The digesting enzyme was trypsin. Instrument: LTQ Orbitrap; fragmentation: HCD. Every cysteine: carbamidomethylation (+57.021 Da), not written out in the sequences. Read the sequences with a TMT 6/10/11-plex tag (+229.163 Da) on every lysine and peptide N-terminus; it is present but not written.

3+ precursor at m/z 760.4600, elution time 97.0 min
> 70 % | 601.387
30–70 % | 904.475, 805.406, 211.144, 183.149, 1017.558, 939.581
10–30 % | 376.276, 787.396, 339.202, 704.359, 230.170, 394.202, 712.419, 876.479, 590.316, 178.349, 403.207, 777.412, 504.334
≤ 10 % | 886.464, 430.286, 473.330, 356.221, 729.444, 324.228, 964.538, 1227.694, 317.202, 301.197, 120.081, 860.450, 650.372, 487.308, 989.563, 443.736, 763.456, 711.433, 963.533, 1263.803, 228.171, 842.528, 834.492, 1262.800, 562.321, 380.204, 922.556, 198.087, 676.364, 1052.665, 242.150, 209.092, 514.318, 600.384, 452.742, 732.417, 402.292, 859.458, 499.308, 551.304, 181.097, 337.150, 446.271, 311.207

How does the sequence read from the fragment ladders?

The neutral mass is 2278.358 Da for the 3+ precursor at m/z 760.4600.

y ions: C-terminus first, starting mass water plus a proton (19.018):
y1 376.276: +357.258 = K(+229.16)
y2 504.334: +128.058 = Q
y3 601.387: +97.053 = P
y4 729.444: +128.057 = Q
y5 842.528: +113.084 = L/I
y6 939.581: +97.053 = P
y7 1052.665: +113.084 = L/I
y9 1262.800: +210.135 = maybe L/I + P; order not shown
MH+ - last y ion: 1016.57 = an open gap

Starting from a proton (1.007), the b series reads from the N-terminus:
b1 317.202: +316.195 = S with the terminal +229.16
b2 430.286: +113.084 = L/I
b3 590.316: +160.030 = C(+57.02)
b4 704.359: +114.043 = N
b5 805.406: +101.047 = T
b6 904.475: +99.069 = V
b7 1017.558: +113.083 = L/I
b9 1227.694: +210.136 = maybe L/I + P; order not shown

Result: SLCNTVL<210.136>LPLQPQK, incomplete where a mass is shown. Read L as L or I.

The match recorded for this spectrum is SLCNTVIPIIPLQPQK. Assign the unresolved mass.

The gap of 210.136 is PI, calculated 210.137.
Peptide mass: 2278.349 Da (calculated).

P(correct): 0.90
Interpreted peaks:
183.149	int. IP-28
211.144	int. IP
230.170	whole tag
242.150	int. LQ
301.197	y3^2
317.202	b1
324.228	int. IPI
339.202	int. PLQ
376.276	y1
402.292	a2
430.286	b2
487.308	y2-17
504.334	y2
562.321	a3
590.316	b3
601.387	y3
676.364	a4
704.359	b4
711.433	y4-18
712.419	y4-17
729.444	y4
777.412	a5
787.396	b5-18
805.406	b5
842.528	y5
876.479	a6
886.464	b6-18
904.475	b6
922.556	y6-17
939.581	y6
989.563	a7
1017.558	b7
1052.665	y7
1227.694	b9
1262.800	y9
1263.803	y9+i